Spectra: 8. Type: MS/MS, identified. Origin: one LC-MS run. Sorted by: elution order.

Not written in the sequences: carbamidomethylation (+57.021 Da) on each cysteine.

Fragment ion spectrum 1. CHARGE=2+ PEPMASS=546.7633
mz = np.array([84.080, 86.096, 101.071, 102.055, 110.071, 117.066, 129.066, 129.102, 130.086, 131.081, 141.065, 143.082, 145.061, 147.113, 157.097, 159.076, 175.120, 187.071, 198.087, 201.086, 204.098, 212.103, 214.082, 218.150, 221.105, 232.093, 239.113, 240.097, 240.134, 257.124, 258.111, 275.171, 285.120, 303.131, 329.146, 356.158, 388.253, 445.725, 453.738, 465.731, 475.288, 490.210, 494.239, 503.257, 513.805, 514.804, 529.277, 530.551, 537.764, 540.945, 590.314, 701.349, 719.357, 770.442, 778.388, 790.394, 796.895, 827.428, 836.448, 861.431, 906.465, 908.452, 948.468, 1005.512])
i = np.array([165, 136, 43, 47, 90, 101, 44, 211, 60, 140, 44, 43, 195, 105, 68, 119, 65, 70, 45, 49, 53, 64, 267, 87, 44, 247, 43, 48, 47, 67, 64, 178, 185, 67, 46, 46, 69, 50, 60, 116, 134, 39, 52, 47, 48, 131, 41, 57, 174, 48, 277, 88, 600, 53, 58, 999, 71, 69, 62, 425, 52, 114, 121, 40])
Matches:
1) SGSAAEDSLGAK, 99%
Chemical formula: C43H73N13O20
Calculated mass: 1091.5095 Da
Precursor error: +2.3 ppm
Share of listed intensity explained: 74%
Bond coverage: 10 of 11
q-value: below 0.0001
Residues whose order the peaks leave open: S1-G2
Peak assignments: 147.113 = y1, 218.150 = y2, 275.171 = y3, 388.253 = y4, 475.288 = y5, 590.314 = y6, 719.357 = y7, 790.394 = y8, 861.431 = y9, 948.468 = y10, 145.061 = b2, 232.093 = b3, 303.131 = b4, 129.102 = y1-H2O, 130.086 = y1-NH3, 701.349 = y7-H2O, 465.731 = y10-H2O 2+, 494.239 = y11-H2O 2+, 214.082 = b3-H2O, 285.120 = b4-H2O, 356.158 = b5-H2O, 117.066 = a2, 204.098 = a3, 101.071 = int GA-CO, 129.066 = int GA, 131.081 = int SA-CO, 141.065 = int SA-H2O, 143.082 = int AA, 159.076 = int SA, 201.086 = int AE, 84.080 = Imm-K-NH3, 86.096 = Imm-L/I, 102.055 = Imm-E

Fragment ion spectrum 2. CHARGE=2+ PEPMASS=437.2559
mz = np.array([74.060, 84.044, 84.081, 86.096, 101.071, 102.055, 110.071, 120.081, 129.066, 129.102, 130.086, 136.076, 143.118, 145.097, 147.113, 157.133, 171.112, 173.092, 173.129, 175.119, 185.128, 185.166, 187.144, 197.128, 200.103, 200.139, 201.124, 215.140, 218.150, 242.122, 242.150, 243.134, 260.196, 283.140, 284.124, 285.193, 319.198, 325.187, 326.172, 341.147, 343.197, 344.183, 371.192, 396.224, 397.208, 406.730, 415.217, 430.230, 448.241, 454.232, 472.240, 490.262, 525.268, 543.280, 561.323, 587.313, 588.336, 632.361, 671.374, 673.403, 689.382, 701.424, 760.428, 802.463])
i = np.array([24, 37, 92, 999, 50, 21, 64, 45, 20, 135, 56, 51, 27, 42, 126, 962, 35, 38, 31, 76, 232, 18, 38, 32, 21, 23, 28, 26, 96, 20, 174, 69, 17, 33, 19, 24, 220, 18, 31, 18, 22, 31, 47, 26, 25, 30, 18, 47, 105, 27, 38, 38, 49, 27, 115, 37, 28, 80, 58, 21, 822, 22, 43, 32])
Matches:
1) ALGALETAK, 99%
Chemical formula: C38H68N10O13
Calculated mass: 872.4967 Da
Precursor error: +0.6 ppm
Share of listed intensity explained: 84%
Bond coverage: 8 of 8
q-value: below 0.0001
Residues whose order the peaks leave open: none
Peak assignments: 147.113 = y1, 218.150 = y2, 319.198 = y3, 448.241 = y4, 561.323 = y5, 632.361 = y6, 689.382 = y7, 802.463 = y8, 185.128 = b2, 242.150 = b3, 129.102 = y1-H2O, 130.086 = y1-NH3, 200.139 = y2-H2O, 201.124 = y2-NH3, 430.230 = y4-H2O, 671.374 = y7-H2O, 157.133 = a2, 101.071 = int GA-CO, 129.066 = int GA, 143.118 = int LG-CO, 145.097 = int TA-CO, 171.112 = int LG, 173.092 = int TA, 215.140 = int LE-CO, 243.134 = int LE, 326.172 = int LET-H2O, 344.183 = int LET, 371.192 = int GALE, 415.217 = int ALET, 74.060 = Imm-T, 84.044 = Imm-E-H2O, 84.081 = Imm-K-NH3, 86.096 = Imm-L/I, 102.055 = Imm-E

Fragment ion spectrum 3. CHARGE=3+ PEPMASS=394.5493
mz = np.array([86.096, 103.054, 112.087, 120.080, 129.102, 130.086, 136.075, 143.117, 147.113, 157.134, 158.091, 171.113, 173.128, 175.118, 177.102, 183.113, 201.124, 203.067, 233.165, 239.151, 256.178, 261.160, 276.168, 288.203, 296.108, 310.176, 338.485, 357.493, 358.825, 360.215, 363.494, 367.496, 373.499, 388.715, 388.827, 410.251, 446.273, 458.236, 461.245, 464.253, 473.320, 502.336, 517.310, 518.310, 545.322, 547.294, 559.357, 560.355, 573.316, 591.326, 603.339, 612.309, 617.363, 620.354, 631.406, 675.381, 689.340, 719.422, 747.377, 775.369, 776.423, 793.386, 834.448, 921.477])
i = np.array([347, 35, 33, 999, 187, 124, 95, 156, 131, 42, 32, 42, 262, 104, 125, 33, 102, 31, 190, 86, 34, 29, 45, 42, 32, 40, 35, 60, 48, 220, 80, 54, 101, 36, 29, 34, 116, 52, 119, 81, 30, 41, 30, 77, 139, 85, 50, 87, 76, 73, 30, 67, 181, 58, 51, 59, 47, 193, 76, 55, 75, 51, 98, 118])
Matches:
1) FLSDVRPGYK, 99%
Chemical formula: C55H84N14O15
Calculated mass: 1180.6241 Da
Precursor error: +1.7 ppm
Share of listed intensity explained: 57%
Bond coverage: 7 of 9
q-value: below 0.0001
Residues whose order the peaks leave open: F1-L2, P7-G8
Peak assignments: 147.113 = y1, 310.176 = y2, 464.253 = y4, 620.354 = y5, 719.422 = y6, 360.215 = y6 2+, 834.448 = y7, 921.477 = y8, 461.245 = y8 2+, 261.160 = b2, 129.102 = y1-H2O, 130.086 = y1-NH3, 233.165 = a2, 173.128 = int LS-CO, 183.113 = int LS-H2O, 201.124 = int LS, 203.067 = int SD, 256.178 = int VR, 410.251 = int VRPG, 458.236 = int SDVR, 86.096 = Imm-L/I, 112.087 = Imm-R-NH3, 120.080 = Imm-F, 136.075 = Imm-Y

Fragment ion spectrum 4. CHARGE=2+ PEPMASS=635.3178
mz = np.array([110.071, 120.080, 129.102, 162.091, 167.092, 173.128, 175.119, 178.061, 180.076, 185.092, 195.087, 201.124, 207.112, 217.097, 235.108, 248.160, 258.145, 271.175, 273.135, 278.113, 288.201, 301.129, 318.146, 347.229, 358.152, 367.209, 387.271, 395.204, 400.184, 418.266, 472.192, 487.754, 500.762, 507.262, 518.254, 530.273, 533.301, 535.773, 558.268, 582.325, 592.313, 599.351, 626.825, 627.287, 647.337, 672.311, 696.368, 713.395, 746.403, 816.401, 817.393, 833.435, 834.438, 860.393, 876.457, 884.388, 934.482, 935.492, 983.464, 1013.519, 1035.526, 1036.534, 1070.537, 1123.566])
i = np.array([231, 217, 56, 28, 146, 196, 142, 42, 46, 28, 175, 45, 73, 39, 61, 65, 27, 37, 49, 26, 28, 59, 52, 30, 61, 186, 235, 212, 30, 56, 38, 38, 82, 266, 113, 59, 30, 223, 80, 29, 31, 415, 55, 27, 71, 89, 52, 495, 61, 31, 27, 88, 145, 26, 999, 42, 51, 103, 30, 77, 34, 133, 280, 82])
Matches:
1) FSTTSVNDAVTK, 90%
Chemical formula: C54H88N14O21
Calculated mass: 1268.6248 Da
Precursor error: -3.0 ppm
Share of listed intensity explained: 14%
Bond coverage: 9 of 11
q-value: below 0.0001
Residues whose order the peaks leave open: F1-S2, T11-K12
Peak assignments: 248.160 = y2, 347.229 = y3, 418.266 = y4, 533.301 = y5, 647.337 = y6, 746.403 = y7, 833.435 = y8, 934.482 = y9, 1035.526 = y10, 235.108 = b2, 129.102 = y1-H2O, 816.401 = y8-NH3, 217.097 = b2-H2O, 318.146 = b3-H2O, 207.112 = a2, 120.080 = Imm-F
Probable second peptide in the scan: SLGHYNPDVIR (2+), giving 175.119 = y1, 201.124 = b2, 258.145 = b3, 288.201 = y2, 387.271 = y3, 395.204 = b4, 558.268 = b5, 599.351 = y5, 672.311 = b6, 713.395 = y6, 876.457 = y7, 884.388 = b8, 1013.519 = y8, 1070.537 = y9

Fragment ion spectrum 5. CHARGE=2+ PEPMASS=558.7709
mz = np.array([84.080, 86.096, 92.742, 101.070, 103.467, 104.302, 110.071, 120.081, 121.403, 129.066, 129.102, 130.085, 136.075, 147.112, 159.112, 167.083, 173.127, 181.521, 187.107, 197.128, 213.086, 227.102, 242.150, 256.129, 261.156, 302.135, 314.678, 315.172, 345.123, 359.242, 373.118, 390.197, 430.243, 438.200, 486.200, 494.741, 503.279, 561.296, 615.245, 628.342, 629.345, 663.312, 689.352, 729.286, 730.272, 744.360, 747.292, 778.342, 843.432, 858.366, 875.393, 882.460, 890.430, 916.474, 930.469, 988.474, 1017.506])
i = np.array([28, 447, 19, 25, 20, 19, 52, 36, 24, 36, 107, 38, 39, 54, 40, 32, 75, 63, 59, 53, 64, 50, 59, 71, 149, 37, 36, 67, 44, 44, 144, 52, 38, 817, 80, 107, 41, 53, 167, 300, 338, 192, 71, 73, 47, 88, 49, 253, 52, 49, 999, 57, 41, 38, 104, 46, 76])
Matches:
1) GALPDCLENK, 99%
Chemical formula: C46H77N13O17S
Calculated mass: 1115.5281 Da
Precursor error: -0.8 ppm
Share of listed intensity explained: 64%
Bond coverage: 8 of 9
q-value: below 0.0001
Residues whose order the peaks leave open: G1-A2
Peak assignments: 147.112 = y1, 261.156 = y2, 390.197 = y3, 503.279 = y4, 663.312 = y5, 778.342 = y6, 875.393 = y7, 438.200 = y7 2+, 988.474 = y8, 494.741 = y8 2+, 129.066 = b2, 242.150 = b3, 129.102 = y1-H2O, 130.085 = y1-NH3, 858.366 = y7-NH3, 101.070 = a2, 213.086 = int PD, 373.118 = int PDC, 486.200 = int LPDC, 615.245 = int PDCLE, 729.286 = int PDCLEN, 84.080 = Imm-K-NH3, 86.096 = Imm-L/I

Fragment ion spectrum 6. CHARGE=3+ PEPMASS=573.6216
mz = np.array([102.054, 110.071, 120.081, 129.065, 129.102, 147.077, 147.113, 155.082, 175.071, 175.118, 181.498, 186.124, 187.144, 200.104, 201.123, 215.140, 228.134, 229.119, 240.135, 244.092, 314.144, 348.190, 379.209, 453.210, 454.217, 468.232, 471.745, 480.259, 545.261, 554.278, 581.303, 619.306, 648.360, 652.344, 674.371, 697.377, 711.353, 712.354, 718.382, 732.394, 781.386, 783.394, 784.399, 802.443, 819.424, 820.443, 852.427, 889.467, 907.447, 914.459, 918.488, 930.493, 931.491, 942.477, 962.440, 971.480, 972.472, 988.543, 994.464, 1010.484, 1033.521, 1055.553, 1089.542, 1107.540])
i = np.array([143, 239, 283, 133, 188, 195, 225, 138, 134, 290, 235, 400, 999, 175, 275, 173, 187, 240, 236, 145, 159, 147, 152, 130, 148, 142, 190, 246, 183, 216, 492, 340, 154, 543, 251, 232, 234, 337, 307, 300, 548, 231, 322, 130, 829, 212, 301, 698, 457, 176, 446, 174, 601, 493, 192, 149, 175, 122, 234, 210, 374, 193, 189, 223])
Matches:
1) GGAQGAVAPGTAEATTGFR, 99%
Chemical formula: C72H115N23O26
Calculated mass: 1717.8384 Da
Precursor error: +2.7 ppm
Share of listed intensity explained: 26%
Bond coverage: 10 of 18
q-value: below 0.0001
Residues whose order the peaks leave open: G1-Q4, G5-A8, G10-T11, G17-F18
Peak assignments: 175.118 = y1, 379.209 = y3, 480.259 = y4, 581.303 = y5, 652.344 = y6, 781.386 = y7, 852.427 = y8, 1010.484 = y10, 1107.540 = y11, 554.278 = y11 2+, 314.144 = b4, 468.232 = y9-H2O 2+, 1089.542 = y11-H2O, 545.261 = y11-H2O 2+, 228.134 = int GAV, 102.054 = Imm-E, 120.081 = Imm-F

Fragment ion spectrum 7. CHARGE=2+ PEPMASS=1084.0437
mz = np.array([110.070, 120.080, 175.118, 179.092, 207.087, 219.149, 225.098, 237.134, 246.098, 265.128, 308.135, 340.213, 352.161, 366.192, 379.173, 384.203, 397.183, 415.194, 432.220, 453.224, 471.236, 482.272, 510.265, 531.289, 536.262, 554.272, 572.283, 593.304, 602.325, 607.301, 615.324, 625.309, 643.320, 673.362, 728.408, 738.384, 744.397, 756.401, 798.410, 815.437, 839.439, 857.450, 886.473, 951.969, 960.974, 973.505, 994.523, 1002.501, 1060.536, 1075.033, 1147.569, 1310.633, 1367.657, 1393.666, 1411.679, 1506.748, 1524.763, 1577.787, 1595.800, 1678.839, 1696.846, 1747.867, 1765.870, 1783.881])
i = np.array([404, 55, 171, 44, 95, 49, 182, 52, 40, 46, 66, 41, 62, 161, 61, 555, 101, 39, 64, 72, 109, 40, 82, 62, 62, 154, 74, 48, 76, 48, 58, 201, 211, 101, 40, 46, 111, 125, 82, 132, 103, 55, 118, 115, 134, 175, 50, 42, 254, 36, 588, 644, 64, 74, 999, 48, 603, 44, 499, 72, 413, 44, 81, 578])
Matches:
1) FVHSTALTYSSSAAAAAVQER, 99%
Chemical formula: C94H147N27O32
Calculated mass: 2166.0705 Da
Precursor error: +1.1 ppm
Share of listed intensity explained: 92%
Bond coverage: 18 of 20
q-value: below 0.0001
Residues whose order the peaks leave open: F1-V2, Q19-E20
Peak assignments: 175.118 = y1, 432.220 = y3, 531.289 = y4, 602.325 = y5, 673.362 = y6, 744.397 = y7, 815.437 = y8, 886.473 = y9, 973.505 = y10, 1060.536 = y11, 1147.569 = y12, 1310.633 = y13, 1411.679 = y14, 1524.763 = y15, 1595.800 = y16, 798.410 = y16 2+, 1696.846 = y17, 1783.881 = y18, 960.974 = y19 2+, 384.203 = b3, 471.236 = b4, 572.283 = b5, 643.320 = b6, 756.401 = b7, 857.450 = b8, 554.272 = b10 2+, 415.194 = y3-NH3, 1393.666 = y14-H2O, 1506.748 = y15-H2O, 1577.787 = y16-H2O, 1678.839 = y17-H2O, 1765.870 = y18-H2O, 951.969 = y19-H2O 2+, 366.192 = b3-H2O, 453.224 = b4-H2O, 625.309 = b6-H2O, 839.439 = b8-H2O, 1002.501 = b9-H2O, 219.149 = a2, 615.324 = a6, 728.408 = a7, 1075.033 = prec-H2O 2+, 207.087 = int HS-H2O, 225.098 = int HS, 237.134 = int VH, 397.183 = int HSTA, 110.070 = Imm-H, 120.080 = Imm-F

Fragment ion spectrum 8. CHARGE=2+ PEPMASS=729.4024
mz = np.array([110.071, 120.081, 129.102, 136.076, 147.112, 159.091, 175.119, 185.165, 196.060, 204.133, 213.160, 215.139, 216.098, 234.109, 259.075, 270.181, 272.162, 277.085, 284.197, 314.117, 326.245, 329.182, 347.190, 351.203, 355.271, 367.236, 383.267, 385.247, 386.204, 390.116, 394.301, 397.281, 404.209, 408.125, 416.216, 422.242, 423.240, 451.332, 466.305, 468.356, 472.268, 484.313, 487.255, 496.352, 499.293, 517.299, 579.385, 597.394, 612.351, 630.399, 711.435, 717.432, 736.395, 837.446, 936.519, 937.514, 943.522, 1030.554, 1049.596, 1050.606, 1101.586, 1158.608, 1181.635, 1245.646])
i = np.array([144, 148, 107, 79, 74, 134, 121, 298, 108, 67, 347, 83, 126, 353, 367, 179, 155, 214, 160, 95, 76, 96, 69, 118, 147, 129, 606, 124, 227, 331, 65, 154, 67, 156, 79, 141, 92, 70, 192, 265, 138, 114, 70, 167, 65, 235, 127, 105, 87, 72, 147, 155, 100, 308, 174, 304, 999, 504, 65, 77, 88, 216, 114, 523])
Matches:
1) VLSGASPESAASLLR, 99%
Chemical formula: C62H108N18O22
Calculated mass: 1456.7886 Da
Precursor error: +1.2 ppm
Share of listed intensity explained: 34%
Bond coverage: 8 of 14
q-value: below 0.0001
Residues whose order the peaks leave open: V1-L2, P7-E8, A10-L14
Peak assignments: 175.119 = y1, 630.399 = y6, 717.432 = y7, 943.522 = y9, 472.268 = y9 2+, 1030.554 = y10, 1101.586 = y11, 1158.608 = y12, 1245.646 = y13, 213.160 = b2, 185.165 = a2, 216.098 = int SGA, 272.162 = int ASL, 329.182 = int LSGA, 385.247 = int ASLL

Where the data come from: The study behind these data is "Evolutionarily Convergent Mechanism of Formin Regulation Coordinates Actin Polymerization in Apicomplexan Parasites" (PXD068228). The sample comes from Toxoplasma gondii ME49. Sample details: strain: ME49; extract: in-gel tryptic digest. Proteolysis was carried out with trypsin. For these measurements the instrument was Orbitrap Eclipse.